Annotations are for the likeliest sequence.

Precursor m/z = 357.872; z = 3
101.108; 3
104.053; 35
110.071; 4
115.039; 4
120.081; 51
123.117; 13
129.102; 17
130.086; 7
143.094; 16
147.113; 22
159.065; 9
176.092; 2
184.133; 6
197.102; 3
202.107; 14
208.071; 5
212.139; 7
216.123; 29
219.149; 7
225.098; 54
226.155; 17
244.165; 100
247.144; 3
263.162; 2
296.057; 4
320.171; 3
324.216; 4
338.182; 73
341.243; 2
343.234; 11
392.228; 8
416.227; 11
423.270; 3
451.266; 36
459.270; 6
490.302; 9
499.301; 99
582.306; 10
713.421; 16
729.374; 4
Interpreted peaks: y2 at 244.17, b3 at 338.18, b2 at 225.10, immonium F at 120.08, b4 at 451.27, immonium M at 104.05, y1 at 147.11, y2-H2O at 226.16, y1-H2O at 129.10, y3 at 343.23, b5 at 582.31, y4 at 490.30, y1-NH3 at 130.09, int(FV-CO) at 219.15, immonium H at 110.07, b6 at 729.37, a2 at 197.10, b3-H2O at 320.17, immonium K at 101.11, a4 at 423.27, int(FV) at 247.14
Best match: SHILMFVPK
How sure: 99%
PTMs: none; Formula: C51H82N12O11S; Explained intensity: 65%; Backbone bonds with an ion: 7 of 8; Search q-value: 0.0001; Protein: Protein disulfide-isomerase (p4hb, A0A0R4IPV5); Protein's organism: Danio rerio; Order taken from the database: S1-H2

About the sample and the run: Origin (species): Danio rerio. Recorded for this sample: material: larval heads. The digest was prepared with trypsin. Spectra were acquired on Q Exactive. Charge deconvolution was applied to those fragments whose charge was readable.